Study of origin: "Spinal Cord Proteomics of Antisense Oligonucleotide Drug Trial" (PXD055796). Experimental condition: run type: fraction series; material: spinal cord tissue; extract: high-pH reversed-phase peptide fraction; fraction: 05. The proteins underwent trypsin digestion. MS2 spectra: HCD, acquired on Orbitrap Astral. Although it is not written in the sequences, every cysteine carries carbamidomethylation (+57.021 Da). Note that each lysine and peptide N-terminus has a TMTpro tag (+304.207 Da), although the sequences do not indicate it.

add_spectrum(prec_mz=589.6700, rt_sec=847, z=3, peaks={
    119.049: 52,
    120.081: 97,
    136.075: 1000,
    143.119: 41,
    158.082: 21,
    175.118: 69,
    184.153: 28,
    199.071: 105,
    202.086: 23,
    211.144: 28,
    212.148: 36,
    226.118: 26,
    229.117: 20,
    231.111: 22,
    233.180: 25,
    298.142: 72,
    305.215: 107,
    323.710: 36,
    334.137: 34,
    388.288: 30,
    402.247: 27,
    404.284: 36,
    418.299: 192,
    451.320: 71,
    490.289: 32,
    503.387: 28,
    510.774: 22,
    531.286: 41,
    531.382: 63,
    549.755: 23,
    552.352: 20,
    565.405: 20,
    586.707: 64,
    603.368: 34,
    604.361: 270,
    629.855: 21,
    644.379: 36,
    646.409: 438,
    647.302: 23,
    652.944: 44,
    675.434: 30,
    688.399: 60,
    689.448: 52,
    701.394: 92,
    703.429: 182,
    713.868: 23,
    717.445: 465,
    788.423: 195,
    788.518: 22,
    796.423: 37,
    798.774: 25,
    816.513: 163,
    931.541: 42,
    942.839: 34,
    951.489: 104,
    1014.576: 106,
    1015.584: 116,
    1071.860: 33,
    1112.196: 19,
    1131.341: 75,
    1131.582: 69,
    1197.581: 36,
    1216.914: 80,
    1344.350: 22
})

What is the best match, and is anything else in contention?
LADVLYSGLENIR
Certainty: 0.99

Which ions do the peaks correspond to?
136.075 (Y immonium); 175.118 (y1); 305.215 (tag ion); 402.247 (y3); 418.299 (b1); 531.286 (y4); 604.361 (b3); 644.379 (y5); 675.434 (a4); 701.394 (y6); 703.429 (b4); 788.423 (y7); 788.518 (a5); 816.513 (b5); 951.489 (y8)

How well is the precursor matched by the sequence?
Compared with the calculated m/z (589.6706), the error amounts to -1.0 ppm.

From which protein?
Laminin subunit alpha-1 (LAMA1, P25391), residues 1881 to 1893.